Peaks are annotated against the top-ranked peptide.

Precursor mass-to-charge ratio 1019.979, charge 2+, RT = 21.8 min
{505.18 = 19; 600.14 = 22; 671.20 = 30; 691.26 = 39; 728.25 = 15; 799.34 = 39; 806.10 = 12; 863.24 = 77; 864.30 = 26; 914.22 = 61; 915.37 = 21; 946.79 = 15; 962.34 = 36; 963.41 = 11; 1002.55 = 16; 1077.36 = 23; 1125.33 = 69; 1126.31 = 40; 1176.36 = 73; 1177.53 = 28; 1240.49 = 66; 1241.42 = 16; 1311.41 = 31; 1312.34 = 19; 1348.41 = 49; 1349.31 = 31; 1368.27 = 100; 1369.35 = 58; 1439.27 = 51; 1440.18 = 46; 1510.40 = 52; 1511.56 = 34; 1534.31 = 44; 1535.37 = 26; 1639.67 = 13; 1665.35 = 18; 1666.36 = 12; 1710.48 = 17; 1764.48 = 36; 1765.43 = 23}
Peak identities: 505.18: y4; 691.26: y6 +AD; 806.10: y7 +D; 863.24: y8 +G; 962.34: y9 +V; 1125.33: y10 +Y; 1240.49: y11 +D; 1311.41: y12 +A; 1368.27: y13 +G; 1439.27: y14 +A; 1510.40: y15 +A; 1639.67: y16 +E; 1710.48: y17 +A; 600.14: b6; 671.20: b7 +A; 728.25: b8 +G; 799.34: b9 +A; 914.22: b10 +D; 1077.36: b11 +Y; 1176.36: b12 +V; 1348.41: b14 +GD; 1534.31: b16 +AD; 1665.35: b17 +M; 1764.48: b18 +V; 946.79: b19 2+ +Q; 864.30: y8 iso1; 915.37: b10 iso1; 963.41: y9 iso1; 1126.31: y10 iso1; 1177.53: b12 iso1; 1241.42: y11 iso1; 1312.34: y12 iso1; 1349.31: b14 iso1; 1369.35: y13 iso1; 1440.18: y14 iso1; 1511.56: y15 iso1; 1535.37: b16 iso1; 1666.36: b17 iso1; 1765.43: b18 iso1
Peptide matches:
#1 AKEAEAAGADYVGDADMVQK [99%]
Formula: C85H135N23O33S
Calculated monoisotopic mass: 2037.9313 Da
Matched intensity: 99%
Bonds covered: 16 of 19
Precursor neutral mass: 2037.943 Da
Residues whose order the peaks leave open: A1-E3, A15-D16

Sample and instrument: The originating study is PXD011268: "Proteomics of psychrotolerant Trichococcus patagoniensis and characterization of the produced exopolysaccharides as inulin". The sample was obtained from Trichococcus patagoniensis. Sample details: strain: DSM 18806T; material: cells; treatment: growth at 30 °C; extract: French press lysate, in-gel tryptic digest; fraction: gel slice c. Digestion of the proteins employed trypsin. The spectra come from LTQ Orbitrap, and fragmentation was by CID. Fragment m/z values are accurate only to about 0.5.